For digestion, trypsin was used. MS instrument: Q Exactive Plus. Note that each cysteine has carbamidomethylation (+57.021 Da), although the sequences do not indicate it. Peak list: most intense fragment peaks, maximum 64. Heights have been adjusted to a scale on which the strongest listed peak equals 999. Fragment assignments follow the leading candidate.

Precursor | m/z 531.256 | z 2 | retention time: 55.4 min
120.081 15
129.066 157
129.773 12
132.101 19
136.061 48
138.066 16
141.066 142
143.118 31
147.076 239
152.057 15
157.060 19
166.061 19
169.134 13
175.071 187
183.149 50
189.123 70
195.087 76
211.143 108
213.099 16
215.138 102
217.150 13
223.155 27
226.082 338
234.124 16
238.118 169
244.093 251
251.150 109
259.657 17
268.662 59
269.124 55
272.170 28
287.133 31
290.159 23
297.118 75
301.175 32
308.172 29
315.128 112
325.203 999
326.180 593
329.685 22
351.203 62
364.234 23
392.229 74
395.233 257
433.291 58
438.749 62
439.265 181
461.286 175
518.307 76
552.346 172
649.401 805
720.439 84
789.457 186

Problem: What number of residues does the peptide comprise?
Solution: 10 residues.

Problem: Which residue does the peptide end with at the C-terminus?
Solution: Leucine or isoleucine [L/I].

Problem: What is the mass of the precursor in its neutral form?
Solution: Applying (m/z − 1.00728) × 2 yields 1060.497 Da.

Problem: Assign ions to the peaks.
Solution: y1 +L (132.101); y2 +G (189.123); y3 +H (326.180); y4 +I (439.265); y5 +L (552.346); y6 +P (649.401); y6^2 (325.203); y7 +A (720.439); b2 +SS (175.071); y3-H2O (308.172); y8-H3PO4 (789.457); y8-H3PO4^2 (395.233); y9-H3PO4^2 (438.749); b2-H2O (157.060); b3-H3PO4 (244.093); b4-H3PO4 (315.128); a2 (147.076); int. PL-CO (183.149); int. HG (195.087); int. PL (211.143); int. IH-CO (223.155); int. IH (251.150); int. LIH (364.234); int. PLIH (461.286); int. PLIHG (518.307)

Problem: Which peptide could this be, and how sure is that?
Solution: SSS[Phospho]APLIHGL
ID confidence: 0.99
Lower-ranked matches: none in contention

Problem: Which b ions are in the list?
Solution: b2.

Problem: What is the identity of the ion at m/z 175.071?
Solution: The m/z 175.071 peak is b2, meaning the first 2 residues (SS), charge 1+.